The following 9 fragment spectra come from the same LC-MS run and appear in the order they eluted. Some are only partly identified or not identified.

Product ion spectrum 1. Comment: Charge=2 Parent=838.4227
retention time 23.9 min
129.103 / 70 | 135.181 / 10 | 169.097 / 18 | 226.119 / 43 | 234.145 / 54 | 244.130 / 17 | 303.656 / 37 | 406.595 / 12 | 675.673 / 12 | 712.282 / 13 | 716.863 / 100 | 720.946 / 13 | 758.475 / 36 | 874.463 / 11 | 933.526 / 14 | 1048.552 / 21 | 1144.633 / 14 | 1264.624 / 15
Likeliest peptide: DKPASEN(deam)SEEKLISK (90%)
Fragment ions: y2 +SK = 234.145, y8 = 933.526, y9 +N(deam) = 1048.552, y11 +SE = 1264.624, y13 2+ +PA = 716.863, b2 +DK = 244.130, y1-H2O = 129.103, b2-H2O = 226.119, internal-PA = 169.097

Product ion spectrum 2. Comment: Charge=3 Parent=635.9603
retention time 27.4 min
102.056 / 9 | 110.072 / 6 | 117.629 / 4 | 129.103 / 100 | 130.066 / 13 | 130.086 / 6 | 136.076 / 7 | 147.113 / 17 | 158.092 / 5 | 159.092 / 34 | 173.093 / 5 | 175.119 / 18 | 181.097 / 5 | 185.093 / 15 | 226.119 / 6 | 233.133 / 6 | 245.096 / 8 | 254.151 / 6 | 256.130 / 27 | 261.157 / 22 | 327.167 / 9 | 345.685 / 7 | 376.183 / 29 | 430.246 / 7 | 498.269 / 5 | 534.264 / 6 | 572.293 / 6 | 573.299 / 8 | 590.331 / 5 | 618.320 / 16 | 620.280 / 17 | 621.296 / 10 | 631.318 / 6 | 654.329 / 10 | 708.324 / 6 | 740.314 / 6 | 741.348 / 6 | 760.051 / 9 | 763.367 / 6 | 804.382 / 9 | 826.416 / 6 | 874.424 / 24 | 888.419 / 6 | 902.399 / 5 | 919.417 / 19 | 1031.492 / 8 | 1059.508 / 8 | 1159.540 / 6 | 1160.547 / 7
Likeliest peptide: EGIKPM(ox)WEDDANKN(deam)GGK (85%)
Fragment ions: y1 +K = 147.113, y3 +GG = 261.157, y4 +N(deam) = 376.183, y6 +NK = 618.320, y8 +DA = 804.382, y9 +D = 919.417, y1-H2O = 129.103, y1-NH3 = 130.086, y9-NH3 = 902.399, b5-H2O 2+ = 254.151, b6-H2O = 654.329, a1 = 102.056, W immonium = 159.092

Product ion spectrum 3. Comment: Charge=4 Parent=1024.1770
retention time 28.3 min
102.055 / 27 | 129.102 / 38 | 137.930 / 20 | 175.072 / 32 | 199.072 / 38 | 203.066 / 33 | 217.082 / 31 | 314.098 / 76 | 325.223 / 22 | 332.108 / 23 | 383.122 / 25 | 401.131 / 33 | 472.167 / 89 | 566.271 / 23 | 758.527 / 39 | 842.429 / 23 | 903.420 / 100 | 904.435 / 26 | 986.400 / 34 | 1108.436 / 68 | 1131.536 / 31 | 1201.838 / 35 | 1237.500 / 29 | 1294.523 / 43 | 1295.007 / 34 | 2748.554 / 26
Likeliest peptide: DSESAPVKGGTM(ox)TDLDEQEDESMETTGKDEDENSTGNK via the M+1 peak (55%)
Fragment ions: y10 = 1108.436, y18 2+ = 986.400, y33 3+ = 1201.838, b2 +DS = 203.066, b3 +E = 332.108, y1-H2O = 129.102, b3-H2O = 314.098, b4-H2O = 401.131, b5-H2O = 472.167, a2 = 175.072, internal-SE-H2O = 199.072, internal-SE = 217.082, internal-PVK = 325.223, E immonium = 102.055

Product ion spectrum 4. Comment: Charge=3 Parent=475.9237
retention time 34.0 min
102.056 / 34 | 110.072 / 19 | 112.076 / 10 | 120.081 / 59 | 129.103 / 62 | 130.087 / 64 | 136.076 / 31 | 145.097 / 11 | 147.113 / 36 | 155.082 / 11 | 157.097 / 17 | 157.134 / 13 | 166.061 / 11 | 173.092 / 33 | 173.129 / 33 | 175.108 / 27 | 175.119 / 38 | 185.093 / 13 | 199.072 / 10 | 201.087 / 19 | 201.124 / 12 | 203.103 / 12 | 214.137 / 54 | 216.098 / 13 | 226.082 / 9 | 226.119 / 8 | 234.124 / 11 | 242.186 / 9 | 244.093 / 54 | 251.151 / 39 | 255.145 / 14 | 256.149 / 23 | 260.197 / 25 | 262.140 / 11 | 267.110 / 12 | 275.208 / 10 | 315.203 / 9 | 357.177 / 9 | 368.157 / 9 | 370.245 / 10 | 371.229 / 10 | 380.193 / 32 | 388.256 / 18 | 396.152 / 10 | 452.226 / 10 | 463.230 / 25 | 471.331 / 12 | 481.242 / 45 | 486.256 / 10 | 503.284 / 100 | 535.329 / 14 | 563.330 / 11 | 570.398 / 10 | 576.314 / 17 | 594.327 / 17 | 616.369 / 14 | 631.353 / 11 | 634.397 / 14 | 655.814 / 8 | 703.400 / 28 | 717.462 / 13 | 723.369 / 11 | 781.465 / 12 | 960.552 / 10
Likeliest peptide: IHETIESIN(deam)QLK (99%)
Fragment ions: y1 +K = 147.113, y2 +L = 260.197, y3 +Q = 388.256, y4 +N(deam) = 503.284, y5 +I = 616.369, y6 +S = 703.400, b2 +IH = 251.151, b3 +E = 380.193, b4 +T = 481.242, b5 +I = 594.327, b6 +E = 723.369, y1-H2O = 129.103, y1-NH3 = 130.087, y2-H2O = 242.186, y3-H2O = 370.245, y3-NH3 = 371.229, y4-NH3 = 486.256, b4-H2O = 463.230, b5-H2O = 576.314, internal-IN(deam)Q = 357.177, internal-HET = 368.157, E immonium = 102.056, H immonium = 110.072

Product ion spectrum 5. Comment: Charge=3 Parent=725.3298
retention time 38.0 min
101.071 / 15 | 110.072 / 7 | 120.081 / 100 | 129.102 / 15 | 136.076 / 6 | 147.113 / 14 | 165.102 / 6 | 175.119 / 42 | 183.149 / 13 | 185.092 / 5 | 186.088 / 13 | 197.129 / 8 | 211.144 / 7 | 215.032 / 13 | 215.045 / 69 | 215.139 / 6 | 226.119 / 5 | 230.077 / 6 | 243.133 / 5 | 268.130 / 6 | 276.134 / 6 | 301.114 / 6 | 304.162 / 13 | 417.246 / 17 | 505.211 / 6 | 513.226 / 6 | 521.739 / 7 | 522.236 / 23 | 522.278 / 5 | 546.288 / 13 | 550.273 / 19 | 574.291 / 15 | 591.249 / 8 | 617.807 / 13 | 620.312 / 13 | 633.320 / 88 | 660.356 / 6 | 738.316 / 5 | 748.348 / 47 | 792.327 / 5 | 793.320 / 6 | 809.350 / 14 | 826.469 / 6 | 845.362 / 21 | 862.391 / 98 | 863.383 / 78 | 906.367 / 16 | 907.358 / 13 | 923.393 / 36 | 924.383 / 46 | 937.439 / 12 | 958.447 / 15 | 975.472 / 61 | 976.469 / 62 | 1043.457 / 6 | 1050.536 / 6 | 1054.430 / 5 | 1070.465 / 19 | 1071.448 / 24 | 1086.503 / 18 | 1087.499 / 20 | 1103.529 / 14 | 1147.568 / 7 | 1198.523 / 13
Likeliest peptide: ANN(deam)LHSGDNFQLNDSEIER (55%); ANNLHSGDN(deam)FQLNDSEIER (25%); ANNLHSGDNFQLNDSEIER via the M+1 peak (15%)
Fragment ions under the best match: y1 +R = 175.119, y2 +E = 304.162, y3 +I = 417.246, y4 +E = 546.288, y5 +S = 633.320, y6 +D = 748.348, y7 +N = 862.391, y8 +L = 975.472, y9 +Q = 1103.529, y16 2+ = 937.439, b2 +AN = 186.088, b3 +N(deam) = 301.114, b5 2+ +LH = 276.134, b9 = 924.383, b10 +F = 1071.448, y7-NH3 = 845.362, y8-NH3 = 958.447, y9-NH3 = 1086.503, y18-NH3 2+ = 1043.457, b8-H2O = 792.327, b9-H2O = 906.367, b9-NH3 = 907.358, b10-NH3 = 1054.430, b11-H2O 2+ = 591.249, precursor 2+ = 1087.499, internal-EI-CO = 215.139, internal-NN(deam) = 230.077, internal-EI = 243.133, Q immonium = 101.071, H immonium = 110.072, F immonium = 120.081, y8 isotope = 976.469

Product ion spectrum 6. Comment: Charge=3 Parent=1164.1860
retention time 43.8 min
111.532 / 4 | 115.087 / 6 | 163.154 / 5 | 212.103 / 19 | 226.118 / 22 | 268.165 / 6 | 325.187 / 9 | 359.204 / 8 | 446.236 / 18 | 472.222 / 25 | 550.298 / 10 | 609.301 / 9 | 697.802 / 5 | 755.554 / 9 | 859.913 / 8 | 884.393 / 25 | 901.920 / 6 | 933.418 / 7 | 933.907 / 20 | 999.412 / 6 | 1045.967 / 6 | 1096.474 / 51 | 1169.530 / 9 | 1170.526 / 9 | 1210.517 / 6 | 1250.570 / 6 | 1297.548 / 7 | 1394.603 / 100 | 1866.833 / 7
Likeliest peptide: TEPGIGPEGNMSTGAPQPNLM(ox)PSNPDSGMYSPSR via the M+1 peak (85%)
Fragment ions: y3 +PSR = 359.204, y4 +S = 446.236, y5 +Y = 609.301, y8 +SGM = 884.393, y9 +D = 999.412, y10 +P = 1096.474, y11 +N = 1210.517, y12 +S = 1297.548, y13 +P = 1394.603, y13 2+ = 697.802, y17 2+ = 933.418, y19 2+ +PQ = 1045.967, internal-PN = 212.103, internal-PQ = 226.118, internal-PGI = 268.165, internal-PNL = 325.187, internal-PNLM(ox) = 472.222, internal-PQPNL = 550.298

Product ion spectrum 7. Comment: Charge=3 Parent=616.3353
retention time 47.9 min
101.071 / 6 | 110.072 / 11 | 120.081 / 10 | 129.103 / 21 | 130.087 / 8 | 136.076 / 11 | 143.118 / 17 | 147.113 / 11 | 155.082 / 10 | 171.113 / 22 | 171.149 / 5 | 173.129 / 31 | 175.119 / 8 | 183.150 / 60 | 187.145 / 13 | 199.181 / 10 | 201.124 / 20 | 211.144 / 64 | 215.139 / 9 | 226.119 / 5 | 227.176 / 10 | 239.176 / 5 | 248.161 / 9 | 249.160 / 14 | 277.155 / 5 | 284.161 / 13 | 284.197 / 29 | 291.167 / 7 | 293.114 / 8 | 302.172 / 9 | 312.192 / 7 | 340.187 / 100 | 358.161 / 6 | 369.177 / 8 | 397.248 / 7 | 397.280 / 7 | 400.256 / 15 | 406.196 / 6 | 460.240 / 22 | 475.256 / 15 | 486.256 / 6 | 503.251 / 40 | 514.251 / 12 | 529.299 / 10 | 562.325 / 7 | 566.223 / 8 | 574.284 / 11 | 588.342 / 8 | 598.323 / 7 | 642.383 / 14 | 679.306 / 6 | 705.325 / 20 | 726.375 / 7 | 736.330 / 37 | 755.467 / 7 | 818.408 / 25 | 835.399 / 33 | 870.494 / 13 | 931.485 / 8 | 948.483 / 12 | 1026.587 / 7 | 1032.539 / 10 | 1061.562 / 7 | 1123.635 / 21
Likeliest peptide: RSSQRAVLLVGLC(cam)DSGK via the M+1 peak (85%)
Fragment ions: y1 +K = 147.113, y3 +SG = 291.167, y4 +D = 406.196, y5 +C(cam) = 566.223, y6 +L = 679.306, y7 +G = 736.330, y8 +V = 835.399, y9 +L = 948.483, y10 +L = 1061.562, y1-H2O = 129.103, y1-NH3 = 130.087, Q immonium = 101.071

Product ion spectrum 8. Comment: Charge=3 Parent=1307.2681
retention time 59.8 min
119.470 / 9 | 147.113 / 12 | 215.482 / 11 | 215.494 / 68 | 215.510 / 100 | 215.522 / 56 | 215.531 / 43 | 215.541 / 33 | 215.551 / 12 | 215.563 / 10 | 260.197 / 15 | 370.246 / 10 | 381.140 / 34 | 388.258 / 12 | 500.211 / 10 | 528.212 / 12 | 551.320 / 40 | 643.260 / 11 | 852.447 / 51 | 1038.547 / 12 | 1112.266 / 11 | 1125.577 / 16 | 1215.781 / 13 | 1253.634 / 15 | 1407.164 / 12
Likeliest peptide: EPN(deam)GFPSDASANSSLLLEFQDENSNQSSVSDVYQLK via the M+2 peak (85%)
Fragment ions: y1 +K = 147.113, y2 +L = 260.197, y3 +Q = 388.258, y4 +Y = 551.320, y7 +SDV = 852.447, y9 +SV = 1038.547, y10 +S = 1125.577, y11 +Q = 1253.634, y3-H2O = 370.246, b4-H2O = 381.140, b5-H2O = 528.212

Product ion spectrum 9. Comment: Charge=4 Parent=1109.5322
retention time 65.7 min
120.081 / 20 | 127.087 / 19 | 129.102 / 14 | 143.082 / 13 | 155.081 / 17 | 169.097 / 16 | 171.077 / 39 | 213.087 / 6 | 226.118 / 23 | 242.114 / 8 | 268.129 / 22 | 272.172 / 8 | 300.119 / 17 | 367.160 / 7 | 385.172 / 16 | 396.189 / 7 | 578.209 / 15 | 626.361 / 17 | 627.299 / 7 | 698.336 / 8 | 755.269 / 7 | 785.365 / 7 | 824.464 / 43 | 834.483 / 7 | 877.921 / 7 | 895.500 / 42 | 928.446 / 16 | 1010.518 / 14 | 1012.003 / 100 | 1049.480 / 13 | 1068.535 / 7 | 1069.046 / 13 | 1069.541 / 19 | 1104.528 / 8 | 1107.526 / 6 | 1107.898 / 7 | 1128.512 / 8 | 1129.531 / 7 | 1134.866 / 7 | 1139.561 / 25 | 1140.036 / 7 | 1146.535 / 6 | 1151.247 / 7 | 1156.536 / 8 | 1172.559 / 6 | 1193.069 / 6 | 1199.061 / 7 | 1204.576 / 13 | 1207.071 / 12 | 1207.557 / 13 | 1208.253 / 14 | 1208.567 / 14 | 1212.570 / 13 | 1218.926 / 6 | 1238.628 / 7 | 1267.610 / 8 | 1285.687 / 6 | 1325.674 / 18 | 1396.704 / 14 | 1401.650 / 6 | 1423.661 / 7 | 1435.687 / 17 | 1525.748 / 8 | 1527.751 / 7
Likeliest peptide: DKQVLLHW(diox)GYYPDSYDTWIPASEIEASVEDAPTPEKPR (30%)
Fragment ions: y2 +PR = 272.172, y5 +PEK = 626.361, y7 +PT = 824.464, y8 +A = 895.500, y9 +D = 1010.518, y10 +E = 1139.561, y11 +V = 1238.628, y12 +S = 1325.674, y13 +A = 1396.704, y14 +E = 1525.748, y19 2+ = 1012.003, y20 2+ +I = 1068.535, y30 3+ = 1128.512, b7 = 834.483, b11 = 1435.687, b19 2+ = 1207.071, b31 3+ = 1204.576, b2-H2O = 226.118, internal-PA = 169.097, internal-PD = 213.087, internal-PDS = 300.119, internal-PASE = 385.172, internal-PDSYD = 578.209, internal-PASEIE = 627.299

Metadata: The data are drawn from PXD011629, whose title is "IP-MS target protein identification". Antibody cross-linked to CNBr-activated Sepharose 4B, pull-down from membrane or nuclear extracts; target band excised from Coomassie-stained SDS-PAGE, in-gel digested; LC-MS/MS on Q Exactive or LTQ Orbitrap Velos. Protease for the digest: trypsin. The fragmentation method was HCD.